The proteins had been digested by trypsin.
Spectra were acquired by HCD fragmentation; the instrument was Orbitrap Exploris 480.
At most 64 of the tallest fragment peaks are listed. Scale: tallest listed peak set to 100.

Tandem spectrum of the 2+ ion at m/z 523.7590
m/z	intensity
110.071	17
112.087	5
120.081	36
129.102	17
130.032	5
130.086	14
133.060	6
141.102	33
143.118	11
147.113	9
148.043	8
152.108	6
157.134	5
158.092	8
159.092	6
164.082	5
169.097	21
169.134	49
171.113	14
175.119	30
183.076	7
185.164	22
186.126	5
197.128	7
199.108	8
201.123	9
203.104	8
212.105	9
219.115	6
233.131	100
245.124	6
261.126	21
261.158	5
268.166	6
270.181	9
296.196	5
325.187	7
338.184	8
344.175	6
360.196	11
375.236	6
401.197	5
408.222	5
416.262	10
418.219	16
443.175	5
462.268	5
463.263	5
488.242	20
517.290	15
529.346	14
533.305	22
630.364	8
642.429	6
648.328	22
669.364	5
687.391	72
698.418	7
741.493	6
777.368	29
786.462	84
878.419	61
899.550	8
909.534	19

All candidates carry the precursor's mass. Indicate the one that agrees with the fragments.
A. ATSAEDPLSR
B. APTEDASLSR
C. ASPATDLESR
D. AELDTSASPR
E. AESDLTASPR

B: APTEDASLSR.

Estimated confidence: 0.99
Fragment assignments:
| m/z | ion |
|---|---|
| 112.087 | imm R-NH3 |
| 141.102 | a2 |
| 158.092 | y1-NH3 |
| 169.097 | b2 |
| 175.119 | y1 |
| 245.124 | y2-NH3 |
| 375.236 | y3 |
| 443.175 | internal PTED |
| 462.268 | y4 |
| 488.242 | y9 2+ |
| 533.305 | y5 |
| 648.328 | y6 |
| 777.368 | y7 |
| 878.419 | y8 |